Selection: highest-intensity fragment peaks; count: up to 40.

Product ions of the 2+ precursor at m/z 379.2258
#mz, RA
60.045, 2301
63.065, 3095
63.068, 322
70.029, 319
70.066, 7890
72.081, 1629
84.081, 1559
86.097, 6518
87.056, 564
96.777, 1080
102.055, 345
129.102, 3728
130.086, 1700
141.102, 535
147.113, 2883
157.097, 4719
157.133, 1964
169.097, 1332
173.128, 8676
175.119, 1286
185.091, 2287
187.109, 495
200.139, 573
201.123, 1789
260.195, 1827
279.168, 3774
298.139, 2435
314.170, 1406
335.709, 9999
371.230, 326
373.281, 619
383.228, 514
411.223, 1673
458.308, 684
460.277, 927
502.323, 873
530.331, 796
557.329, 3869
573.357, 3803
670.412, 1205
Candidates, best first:
1. SPAELLK: 0.99
Modifications: none; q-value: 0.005; Observed mass: 756.437 Da
Assignments: a1 60.05 | imm(P) 70.07 | imm(K-NH3) 84.08 | imm(L/I) 86.10 | imm(E) 102.06 | y1-H2O 129.10 | y1-NH3 130.09 | int PA-CO 141.10 | y1 147.11 | a2 157.10 | int PA 169.10 | b2 185.09 | y2 260.20 | int PAE 298.14 | int AEL 314.17 | y6++ 335.71 | y3 373.28 | int PAEL 411.22 | y4 502.32 | y5 573.36 | y6 670.41

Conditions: Proteins were proteolysed with trypsin. Setup: Q Exactive, HCD.